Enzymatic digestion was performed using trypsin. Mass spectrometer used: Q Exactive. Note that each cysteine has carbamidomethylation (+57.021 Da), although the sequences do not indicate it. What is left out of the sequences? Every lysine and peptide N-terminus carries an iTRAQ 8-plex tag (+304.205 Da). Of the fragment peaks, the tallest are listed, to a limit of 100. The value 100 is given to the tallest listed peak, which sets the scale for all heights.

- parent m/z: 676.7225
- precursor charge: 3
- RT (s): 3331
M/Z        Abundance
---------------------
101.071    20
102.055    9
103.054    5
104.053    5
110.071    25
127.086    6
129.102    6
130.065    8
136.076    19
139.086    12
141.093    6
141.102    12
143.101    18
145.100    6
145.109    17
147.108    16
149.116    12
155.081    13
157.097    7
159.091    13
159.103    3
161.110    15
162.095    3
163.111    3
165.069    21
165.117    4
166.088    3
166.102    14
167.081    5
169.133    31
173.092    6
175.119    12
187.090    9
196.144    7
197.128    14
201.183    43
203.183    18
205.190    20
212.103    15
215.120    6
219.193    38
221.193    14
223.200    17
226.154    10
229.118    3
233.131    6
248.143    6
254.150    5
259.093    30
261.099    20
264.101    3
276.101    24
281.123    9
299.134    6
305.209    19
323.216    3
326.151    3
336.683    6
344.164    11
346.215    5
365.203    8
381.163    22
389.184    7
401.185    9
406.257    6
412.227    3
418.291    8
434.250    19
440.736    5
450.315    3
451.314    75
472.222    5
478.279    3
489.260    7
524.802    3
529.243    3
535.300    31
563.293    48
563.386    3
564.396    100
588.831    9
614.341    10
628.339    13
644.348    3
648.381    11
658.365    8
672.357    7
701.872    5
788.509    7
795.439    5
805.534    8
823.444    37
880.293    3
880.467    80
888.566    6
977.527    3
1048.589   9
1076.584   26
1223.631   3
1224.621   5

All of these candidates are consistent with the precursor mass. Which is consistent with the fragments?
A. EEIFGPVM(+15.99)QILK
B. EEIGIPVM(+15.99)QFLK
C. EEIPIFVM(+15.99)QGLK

Option A: EEIFGPVM(+15.99)QILK. Matches among the b and y ions: 10 for A, 5 for B and 4 for C.

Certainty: 99%
Annotation:
564.396	y2
880.467	b5
451.314	y1
563.293	b2
823.444	b4
535.300	a2
1076.584	b7
101.071	Q immonium
434.250	b1
305.209	whole tag
648.381	a3
344.164	int. PVM(+15.99)
401.185	int. GPVM(+15.99)
1048.589	a7
102.055	E immonium
805.534	y4
658.365	b3-H2O
389.184	int. M(+15.99)QI
788.509	y4-NH3
406.257	a1
254.150	int. GPV
104.053	M immonium
977.527	b6
1223.631	b8